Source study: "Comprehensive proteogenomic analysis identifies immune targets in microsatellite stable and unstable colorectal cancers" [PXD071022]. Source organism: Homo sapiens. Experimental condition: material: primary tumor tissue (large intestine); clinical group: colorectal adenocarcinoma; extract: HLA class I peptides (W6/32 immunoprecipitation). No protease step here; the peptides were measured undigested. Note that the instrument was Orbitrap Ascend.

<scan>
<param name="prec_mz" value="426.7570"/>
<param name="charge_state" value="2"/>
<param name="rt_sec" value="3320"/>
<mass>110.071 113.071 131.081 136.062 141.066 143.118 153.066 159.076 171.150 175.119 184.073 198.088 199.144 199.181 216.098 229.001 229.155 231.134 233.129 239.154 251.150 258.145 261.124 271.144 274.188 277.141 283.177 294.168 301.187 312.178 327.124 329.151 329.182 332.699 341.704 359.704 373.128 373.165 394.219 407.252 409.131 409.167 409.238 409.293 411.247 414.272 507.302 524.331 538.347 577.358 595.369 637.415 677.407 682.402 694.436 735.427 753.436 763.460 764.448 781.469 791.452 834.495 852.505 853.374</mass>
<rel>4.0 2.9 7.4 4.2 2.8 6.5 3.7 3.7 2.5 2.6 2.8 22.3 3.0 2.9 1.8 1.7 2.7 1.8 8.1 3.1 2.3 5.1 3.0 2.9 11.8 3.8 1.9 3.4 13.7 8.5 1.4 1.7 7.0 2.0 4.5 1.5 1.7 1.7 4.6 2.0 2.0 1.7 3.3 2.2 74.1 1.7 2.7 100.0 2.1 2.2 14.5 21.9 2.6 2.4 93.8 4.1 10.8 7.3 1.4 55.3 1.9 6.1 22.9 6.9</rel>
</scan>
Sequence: ASGLIHRV (high)
Modified residues: none
Precursor error: +2.0 ppm
Share of listed intensity explained: 77%
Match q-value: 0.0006
Source protein: Dolichyl-diphosphooligosaccharide--protein glycosyltransferase subunit KCP2 (KRTCAP2, Q8N6L1)
Location: 85-92
Stretches of unproven order: none
Ions assigned: 274.188 [y2] | 411.247 [y3] | 524.331 [y4] | 637.415 [y5] | 694.436 [y6] | 781.469 [y7] | 159.076 [b2] | 216.098 [b3] | 329.182 [b4] | 735.427 [b7] | 394.219 [y3-17] | 507.302 [y4-17] | 677.407 [y6-17] | 763.460 [y7-18] | 764.448 [y7-17] | 141.066 [b2-18] | 198.088 [b3-18] | 359.704 [b7-17^2] | 131.081 [a2] | 301.187 [a4] | 852.505 [precursor] | 251.150 [internal IH] | 258.145 [internal SGL] | 294.168 [internal HR] | 407.252 [internal IHR] | 110.071 [H immonium]